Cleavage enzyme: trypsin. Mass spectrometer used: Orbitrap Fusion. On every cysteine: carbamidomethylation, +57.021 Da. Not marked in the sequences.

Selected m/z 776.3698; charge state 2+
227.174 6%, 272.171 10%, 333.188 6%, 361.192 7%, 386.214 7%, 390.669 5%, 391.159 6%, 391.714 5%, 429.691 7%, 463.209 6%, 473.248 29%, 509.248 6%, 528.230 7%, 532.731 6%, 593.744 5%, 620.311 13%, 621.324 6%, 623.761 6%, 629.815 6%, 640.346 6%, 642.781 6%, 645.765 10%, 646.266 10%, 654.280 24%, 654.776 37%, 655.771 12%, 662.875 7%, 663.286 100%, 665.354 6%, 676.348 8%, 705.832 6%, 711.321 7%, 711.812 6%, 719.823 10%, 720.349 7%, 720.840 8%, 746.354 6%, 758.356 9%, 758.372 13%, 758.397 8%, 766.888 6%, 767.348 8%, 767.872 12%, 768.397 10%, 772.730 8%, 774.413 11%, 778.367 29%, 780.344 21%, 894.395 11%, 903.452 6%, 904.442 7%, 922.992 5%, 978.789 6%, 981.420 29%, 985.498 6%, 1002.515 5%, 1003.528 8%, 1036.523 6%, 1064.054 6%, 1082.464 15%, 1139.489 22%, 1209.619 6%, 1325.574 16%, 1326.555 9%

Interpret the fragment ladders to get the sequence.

For the precursor at m/z 776.3698 in charge state 2+, the neutral mass is 1550.725 Da.

From a start of water plus a proton (19.018), the y ions read from the C-terminal end:
y2 272.171: +253.153 = a gap that fits P + R (order open)
y3 386.214: +114.043 = N
y4 473.248: +87.034 = S
y5 620.311: +147.063 = F
y6 780.344: +160.033 = C(+57.02)
y7 894.395: +114.051 = N
y8 981.420: +87.025 = S
y9 1082.464: +101.044 = T
y10 1139.489: +57.025 = G
y11 1325.574: +186.085 = W
Beyond the last y ion, up to the whole peptide (MH+): 226.16 = tentatively L/I + L/I

These singly charged ions give only part of the sequence: [gap 226.16]WGTSNCFSN[gap 253.153].

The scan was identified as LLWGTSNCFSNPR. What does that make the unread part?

226.16: LL, 226.168 by calculation
253.153: PR, 253.154 by calculation
The whole peptide comes to 1550.730 Da, against 1550.725 measured.

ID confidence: 0.99
Peak labels: [(227.174, "b(2)"), (272.171, "y(2)"), (386.214, "y(3)"), (390.669, "y(6)(2+)"), (473.248, "y(4)"), (532.731, "y(9)-H2O(2+)"), (620.311, "y(5)"), (640.346, "b(6)-H2O"), (654.280, "y(11)-H2O(2+)"), (654.776, "y(11)-NH3(2+)"), (663.286, "y(11)(2+)"), (711.321, "y(12)-NH3(2+)"), (719.823, "y(12)(2+)"), (780.344, "y(6)"), (894.395, "y(7)"), (981.420, "y(8)"), (1082.464, "y(9)"), (1139.489, "y(10)"), (1325.574, "y(11)")]